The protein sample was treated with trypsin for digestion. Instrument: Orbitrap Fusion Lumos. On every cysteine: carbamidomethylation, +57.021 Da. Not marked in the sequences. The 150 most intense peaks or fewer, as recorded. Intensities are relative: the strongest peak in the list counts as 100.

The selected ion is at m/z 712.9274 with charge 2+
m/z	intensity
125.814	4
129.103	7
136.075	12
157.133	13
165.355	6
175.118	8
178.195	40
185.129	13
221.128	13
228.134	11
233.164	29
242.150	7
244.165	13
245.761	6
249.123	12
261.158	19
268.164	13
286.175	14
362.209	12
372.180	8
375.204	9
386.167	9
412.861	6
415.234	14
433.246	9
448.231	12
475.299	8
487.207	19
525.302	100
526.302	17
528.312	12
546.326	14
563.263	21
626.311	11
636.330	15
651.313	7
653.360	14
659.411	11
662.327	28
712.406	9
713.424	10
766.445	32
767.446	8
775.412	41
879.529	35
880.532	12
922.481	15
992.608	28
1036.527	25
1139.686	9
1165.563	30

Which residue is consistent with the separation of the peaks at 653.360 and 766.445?
The separation is 113.085, consistent with leucine or isoleucine (L/I) at residue mass 113.084.

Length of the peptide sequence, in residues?
A total of 13 residues.

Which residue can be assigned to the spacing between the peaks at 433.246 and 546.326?
Spacing 113.080 -> leucine or isoleucine (L/I), residue mass 113.084.

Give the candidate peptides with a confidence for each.
ALTFLLLQPPSPK, probability 99%

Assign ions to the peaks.
| m/z | ion |
|---|---|
| 525.30 | y5 |
| 879.53 | y8 |
| 766.45 | y7 |
| 992.61 | y9 |
| 526.30 | y5 M+1 |
| 636.33 | y6-NH3 |
| 286.18 | b3 |
| 415.23 | b4-H2O |
| 653.36 | y6 |
| 546.33 | b5 |
| 157.13 | a2 |
| 221.13 | int(TF-CO) |
| 185.13 | b2 |
| 268.16 | b3-H2O |
| 244.17 | y2 |
| 528.31 | b5-H2O |
| 880.53 | y8 M+1 |
| 249.12 | int(TF) |
| 362.21 | int(LTF) |
| 659.41 | b6 |
| 1139.69 | y10 |
| 433.25 | b4 |
| 767.45 | y7 M+1 |
| 242.15 | int(LQ) |
| 129.10 | y1-H2O |
Probable second peptide in the scan: LFENFLVDICR/2 at m/z 713.36, with y1 175.12, b2 261.16, y3 448.23, y4 563.26, b5 651.31, y5 662.33, y6 775.41, y7 922.48, y8 1036.53, y9 1165.56